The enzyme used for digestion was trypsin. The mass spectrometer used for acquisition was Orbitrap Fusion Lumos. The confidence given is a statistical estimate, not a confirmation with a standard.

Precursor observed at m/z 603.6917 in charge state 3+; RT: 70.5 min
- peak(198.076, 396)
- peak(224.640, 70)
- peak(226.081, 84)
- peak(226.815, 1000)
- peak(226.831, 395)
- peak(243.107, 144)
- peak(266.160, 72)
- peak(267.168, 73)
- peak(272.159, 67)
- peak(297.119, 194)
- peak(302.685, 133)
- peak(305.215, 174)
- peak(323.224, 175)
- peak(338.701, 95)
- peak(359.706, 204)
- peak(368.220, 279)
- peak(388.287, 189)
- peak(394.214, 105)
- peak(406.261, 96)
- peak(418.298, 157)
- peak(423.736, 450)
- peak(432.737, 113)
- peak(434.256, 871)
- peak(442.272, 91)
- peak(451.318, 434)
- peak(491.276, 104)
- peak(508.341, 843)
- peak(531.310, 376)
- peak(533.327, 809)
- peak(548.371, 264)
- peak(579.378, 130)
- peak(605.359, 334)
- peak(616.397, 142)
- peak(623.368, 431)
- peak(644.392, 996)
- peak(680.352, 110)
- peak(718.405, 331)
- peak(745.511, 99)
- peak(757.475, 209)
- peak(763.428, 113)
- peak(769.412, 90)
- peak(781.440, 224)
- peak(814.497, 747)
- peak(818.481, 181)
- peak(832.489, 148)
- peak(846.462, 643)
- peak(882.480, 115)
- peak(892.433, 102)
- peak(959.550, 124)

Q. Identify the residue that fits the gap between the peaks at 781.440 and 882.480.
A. Taking the difference yields 101.040, in agreement with threonine (T), residue mass 101.048.

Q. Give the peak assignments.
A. int GLT (272.159); whole tag (305.215); a1 (406.261); y6-H2O²⁺ (432.737); b1 (434.256); y1 (451.318); y2 (508.341); b2 (531.310); y3-H2O (605.359); a3 (616.397); y3 (623.368); b3 (644.392); b4 (757.475); y5-H2O (763.428); y5 (781.440); b5 (814.497); y6 (882.480)

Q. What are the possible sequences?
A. [+304.2071]-EPIIGLTGTN[+0.9840]GK[+304.2071]
Estimated probability: 99%